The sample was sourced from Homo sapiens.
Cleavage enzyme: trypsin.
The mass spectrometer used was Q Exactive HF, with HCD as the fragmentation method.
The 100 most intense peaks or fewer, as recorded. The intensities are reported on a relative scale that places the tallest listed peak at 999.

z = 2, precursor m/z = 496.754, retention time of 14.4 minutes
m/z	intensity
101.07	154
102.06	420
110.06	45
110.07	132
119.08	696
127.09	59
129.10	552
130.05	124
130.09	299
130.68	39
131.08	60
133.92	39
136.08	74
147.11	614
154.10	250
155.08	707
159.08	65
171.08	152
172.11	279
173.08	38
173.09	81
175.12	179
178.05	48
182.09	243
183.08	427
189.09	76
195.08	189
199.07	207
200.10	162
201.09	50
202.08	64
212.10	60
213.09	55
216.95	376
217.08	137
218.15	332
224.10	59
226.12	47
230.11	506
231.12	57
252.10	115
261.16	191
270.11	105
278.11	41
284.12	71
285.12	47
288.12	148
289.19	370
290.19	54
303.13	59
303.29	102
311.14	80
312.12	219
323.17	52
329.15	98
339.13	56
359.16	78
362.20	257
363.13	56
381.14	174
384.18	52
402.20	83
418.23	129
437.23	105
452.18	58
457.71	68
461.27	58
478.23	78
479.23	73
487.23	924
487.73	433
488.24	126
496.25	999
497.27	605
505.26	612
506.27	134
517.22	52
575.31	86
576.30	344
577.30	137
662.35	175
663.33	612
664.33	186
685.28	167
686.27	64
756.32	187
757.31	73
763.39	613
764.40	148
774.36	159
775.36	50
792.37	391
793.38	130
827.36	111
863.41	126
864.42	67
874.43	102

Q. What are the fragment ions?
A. 101.07 -> immonium Q | 129.10 -> y1-H2O | 130.09 -> y1-NH3 | 147.11 -> y1 | 212.10 -> b2-H2O | 213.09 -> b2-NH3 | 230.11 -> b2 | 231.12 -> b2 M+1 | 261.16 -> y2 | 285.12 -> int TSN-H2O | 303.13 -> int TSN | 362.20 -> y3 | 402.20 -> int TSNV | 437.23 -> y8-H2O 2+ | 461.27 -> y4 | 575.31 -> y5 | 662.35 -> y6 | 763.39 -> y7 | 764.40 -> y7 M+1 | 874.43 -> y8-NH3

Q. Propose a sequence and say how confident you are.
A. TQTSNVTNK (confidence 99%)
Further peaks fit a co-eluting peptide: QAESASEAAK (2+, m/z 496.24): 200.10 -> b2 | 218.15 -> y2 | 289.19 -> y3 | 329.15 -> b3 | 418.23 -> y4 | 505.26 -> y5 | 576.30 -> y6 | 663.33 -> y7 | 792.37 -> y8 | 863.41 -> y9